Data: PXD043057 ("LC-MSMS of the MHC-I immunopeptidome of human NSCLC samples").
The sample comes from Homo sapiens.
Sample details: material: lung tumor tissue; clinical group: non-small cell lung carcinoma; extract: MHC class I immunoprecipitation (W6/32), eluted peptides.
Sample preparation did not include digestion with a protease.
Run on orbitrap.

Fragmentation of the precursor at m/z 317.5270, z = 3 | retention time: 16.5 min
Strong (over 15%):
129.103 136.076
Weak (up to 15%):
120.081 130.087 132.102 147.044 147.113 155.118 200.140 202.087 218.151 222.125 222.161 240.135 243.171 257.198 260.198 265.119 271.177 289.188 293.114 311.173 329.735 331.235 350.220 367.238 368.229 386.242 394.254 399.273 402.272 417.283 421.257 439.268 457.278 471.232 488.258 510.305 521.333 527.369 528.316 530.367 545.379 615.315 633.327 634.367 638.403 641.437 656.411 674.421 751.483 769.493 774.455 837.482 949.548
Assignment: EYIKKAAK
Reliability: possible
Next best: YEKKAAKL (unlikely)
Different peptides fit this precursor.
Precursor neutral mass: 949.559 Da
Matched peaks, assuming the first:
| m/z | ion |
|---|---|
| 129.103 | y1-H2O |
| 130.087 | y1-NH3 |
| 136.076 | immonium Y |
| 147.113 | y1 |
| 200.140 | y2-H2O |
| 218.151 | y2 |
| 265.119 | a2 |
| 271.177 | y3-H2O |
| 289.188 | y3 |
| 293.114 | b2 |
| 329.735 | y6^2 |
| 399.273 | y4-H2O |
| 417.283 | y4 |
| 545.379 | y5 |
| 641.437 | y6-NH3 |